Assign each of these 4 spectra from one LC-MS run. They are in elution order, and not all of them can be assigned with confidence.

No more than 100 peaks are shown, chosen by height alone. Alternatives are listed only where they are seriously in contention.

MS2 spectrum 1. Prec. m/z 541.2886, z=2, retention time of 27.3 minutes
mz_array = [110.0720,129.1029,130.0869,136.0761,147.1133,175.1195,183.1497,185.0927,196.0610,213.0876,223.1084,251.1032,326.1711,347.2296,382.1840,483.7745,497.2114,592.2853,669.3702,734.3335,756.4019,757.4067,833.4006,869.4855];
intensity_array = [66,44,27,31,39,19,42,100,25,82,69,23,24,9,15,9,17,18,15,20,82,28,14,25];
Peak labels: 147.1133: y1, 347.2296: y3, 669.3702: y6, 756.4019: y7, 869.4855: y8, 483.7745: y9++, 213.0876: b2, 326.1711: b3, 129.1029: y1-H2O, 130.0869: y1-NH3, 185.0927: a2, 110.0720: H immonium, 757.4067: y7 isotope
Proposed peptides:
* DPLSANHSLK | highly likely, 90%
Cleavages seen: 6 of 9
Observed mass: 1080.563 Da

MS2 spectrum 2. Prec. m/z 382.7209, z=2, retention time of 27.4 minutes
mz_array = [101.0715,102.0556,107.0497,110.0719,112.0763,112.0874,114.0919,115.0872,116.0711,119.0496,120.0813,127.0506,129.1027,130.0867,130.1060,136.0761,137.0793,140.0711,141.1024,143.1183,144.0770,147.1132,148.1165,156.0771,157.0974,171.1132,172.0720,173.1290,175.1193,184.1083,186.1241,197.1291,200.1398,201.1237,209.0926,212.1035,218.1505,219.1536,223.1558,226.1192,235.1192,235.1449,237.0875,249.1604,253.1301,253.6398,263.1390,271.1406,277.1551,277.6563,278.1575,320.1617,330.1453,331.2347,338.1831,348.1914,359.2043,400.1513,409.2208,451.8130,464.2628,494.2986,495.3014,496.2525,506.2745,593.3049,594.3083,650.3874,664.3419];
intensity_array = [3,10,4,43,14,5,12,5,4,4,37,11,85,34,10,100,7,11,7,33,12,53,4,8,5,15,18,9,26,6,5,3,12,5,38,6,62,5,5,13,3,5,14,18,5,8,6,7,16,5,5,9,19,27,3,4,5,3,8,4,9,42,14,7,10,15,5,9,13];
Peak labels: 147.1132: y1, 218.1505: y2, 331.2347: y3, 494.2986: y4, 650.3874: y6, 172.0720: b2, 271.1406: b3, 129.1027: y1-H2O, 130.0867: y1-NH3, 200.1398: y2-H2O, 201.1237: y2-NH3, 253.1301: b3-H2O, 144.0770: a2, 320.1617: int. GVY, 348.1914: int. YLA, 136.0761: Y immonium, 130.1060: y1-H2O isotope, 137.0793: Y immonium isotope, 148.1165: y1 isotope, 219.1536: y2 isotope, 495.3014: y4 isotope
Proposed peptides:
* NGVYLAK | highly likely, 95%
Cleavages seen: 6 of 6
Observed mass: 763.427 Da

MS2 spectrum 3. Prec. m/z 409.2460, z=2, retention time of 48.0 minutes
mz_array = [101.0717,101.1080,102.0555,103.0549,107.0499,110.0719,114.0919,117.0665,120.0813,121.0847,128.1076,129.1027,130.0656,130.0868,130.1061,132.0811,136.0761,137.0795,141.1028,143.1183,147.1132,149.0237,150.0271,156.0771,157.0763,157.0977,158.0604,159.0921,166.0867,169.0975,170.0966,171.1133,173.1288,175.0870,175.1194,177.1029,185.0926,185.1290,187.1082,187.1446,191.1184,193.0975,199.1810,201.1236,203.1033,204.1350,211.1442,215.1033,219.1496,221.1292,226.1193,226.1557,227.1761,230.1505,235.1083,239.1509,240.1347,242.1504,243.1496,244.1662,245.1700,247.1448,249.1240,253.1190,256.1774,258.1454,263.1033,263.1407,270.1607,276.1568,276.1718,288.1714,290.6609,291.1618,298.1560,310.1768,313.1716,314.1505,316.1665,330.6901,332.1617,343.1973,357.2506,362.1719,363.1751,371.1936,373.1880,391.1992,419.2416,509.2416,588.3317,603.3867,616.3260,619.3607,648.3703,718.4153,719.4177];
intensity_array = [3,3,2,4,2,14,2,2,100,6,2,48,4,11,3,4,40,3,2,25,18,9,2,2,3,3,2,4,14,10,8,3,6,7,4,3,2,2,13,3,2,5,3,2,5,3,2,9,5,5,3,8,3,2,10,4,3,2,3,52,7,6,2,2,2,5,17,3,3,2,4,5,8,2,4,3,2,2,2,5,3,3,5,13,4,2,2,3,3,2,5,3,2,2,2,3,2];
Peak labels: 147.1132: y1, 244.1662: y2, 357.2506: y3, 603.3867: y5, 718.4153: y6, 215.1033: b2, 362.1719: b3, 129.1027: y1-H2O, 130.0868: y1-NH3, 226.1557: y2-H2O, 187.1082: a2, 101.1080: K immonium, 120.0813: F immonium, 121.0847: F immonium isotope, 130.1061: y1-H2O isotope, 245.1700: y2 isotope, 363.1751: b3 isotope, 719.4177: y6 isotope
Proposed peptides:
* VDFVIPK | highly likely, 90%
Cleavages seen: 6 of 6
Observed mass: 816.477 Da

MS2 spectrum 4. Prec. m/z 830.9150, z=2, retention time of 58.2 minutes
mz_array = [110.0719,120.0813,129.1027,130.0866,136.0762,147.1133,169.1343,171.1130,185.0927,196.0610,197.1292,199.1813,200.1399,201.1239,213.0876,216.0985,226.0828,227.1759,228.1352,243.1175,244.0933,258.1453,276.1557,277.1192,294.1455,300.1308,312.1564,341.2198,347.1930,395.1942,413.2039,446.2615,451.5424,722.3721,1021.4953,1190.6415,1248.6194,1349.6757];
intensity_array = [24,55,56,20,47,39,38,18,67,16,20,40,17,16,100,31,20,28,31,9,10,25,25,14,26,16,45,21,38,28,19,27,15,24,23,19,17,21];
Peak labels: -
Proposed peptides: none found
Observed mass: 1659.815 Da

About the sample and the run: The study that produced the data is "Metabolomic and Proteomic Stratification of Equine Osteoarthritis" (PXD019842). Organism of origin: Equus caballus. Protein digestion was performed with trypsin. MS/MS acquired on Q Exactive.